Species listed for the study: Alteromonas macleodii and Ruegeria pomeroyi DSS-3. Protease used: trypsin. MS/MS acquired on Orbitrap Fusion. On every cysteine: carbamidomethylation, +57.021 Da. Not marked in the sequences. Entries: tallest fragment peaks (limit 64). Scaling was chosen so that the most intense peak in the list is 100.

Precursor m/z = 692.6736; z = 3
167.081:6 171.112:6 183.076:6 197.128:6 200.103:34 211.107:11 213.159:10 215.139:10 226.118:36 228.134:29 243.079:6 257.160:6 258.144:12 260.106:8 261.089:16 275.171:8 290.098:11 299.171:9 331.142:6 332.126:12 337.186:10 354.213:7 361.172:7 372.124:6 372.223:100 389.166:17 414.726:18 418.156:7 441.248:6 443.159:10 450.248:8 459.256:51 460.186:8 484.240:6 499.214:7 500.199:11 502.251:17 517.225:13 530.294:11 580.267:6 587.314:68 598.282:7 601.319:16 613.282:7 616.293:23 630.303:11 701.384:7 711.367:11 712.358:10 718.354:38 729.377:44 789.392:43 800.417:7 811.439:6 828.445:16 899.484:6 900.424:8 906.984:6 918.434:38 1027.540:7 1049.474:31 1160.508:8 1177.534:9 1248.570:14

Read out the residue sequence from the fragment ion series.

The precursor has m/z 692.6736 and charge 3+, which gives a neutral mass of 2074.999 Da.

y ions: C-terminus first, starting mass water plus a proton (19.018):
y2 275.171: +256.153 = perhaps K + Q (order unknown)
y3 372.223: +97.052 = P
y4 459.256: +87.033 = S
y5 530.294: +71.038 = A
y6 587.314: +57.020 = G
y7 718.354: +131.040 = M
y8 789.392: +71.038 = A
y9 918.434: +129.042 = E
y10 1049.474: +131.040 = M
y11 1177.534: +128.060 = Q
y12 1248.570: +71.036 = A
Between the last y ion and the whole peptide (MH+): 827.44 = residues left unassigned

b series (read from the N-terminus; start 1.007, a proton):
b2 228.134: +227.127 = perhaps A + R, or L/I + N, or Q + V (order unknown)
b 517.225: +289.091 = perhaps C(+57.02) + E (order unknown)
b 616.293: +99.068 = V
b 729.377: +113.084 = L/I
b 828.445: +99.068 = V
b 899.484: +71.039 = A
b 1027.540: +128.056 = Q

These steps get as far as <gap 227.127><gap 289.091>VLVAQMEAMGASP<gap 256.153>, leaving the gaps open. I and L are not distinguished.

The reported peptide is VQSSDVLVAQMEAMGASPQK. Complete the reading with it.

VQ accounts for the 227.127 gap (calc. 227.127).
SSD accounts for the 289.091 gap (calc. 289.091).
QK accounts for the 256.153 gap (calc. 256.154).
Calculated mass 2075.003 Da; observed 2074.999 Da.

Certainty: very strong
Ion assignments:
ion	m/z
y3	372.223
y6	587.314
y4	459.256
b7	729.377
y8	789.392
y9	918.434
y7	718.354
PQ internal	226.118
AQ internal	200.103
y10	1049.474
b2	228.134
b6	616.293
SSDV internal	389.166
ME internal	261.089
b8	828.445
y12	1248.570
b5	517.225
MEA internal	332.126
y2-NH3	258.144
b7-H2O	711.367
b2-NH3	211.107
b5-NH3	500.199
y5	530.294
SSD internal	290.098
VL internal	213.159
y11	1177.534
VAQ internal	299.171
QM internal	260.106
y2	275.171
y11-NH3	1160.508
AQME internal	460.186
y9-H2O	900.424
b10	1027.540
QSSD internal	418.156
y3-H2O	354.213
b5-H2O	499.214
b6-H2O	598.282
a7	701.384
VA internal	171.112
y11-H2O++	580.267
y2-H2O	257.160
b9	899.484
y4-H2O	441.248
ME-H2O internal	243.079
AQM internal	331.142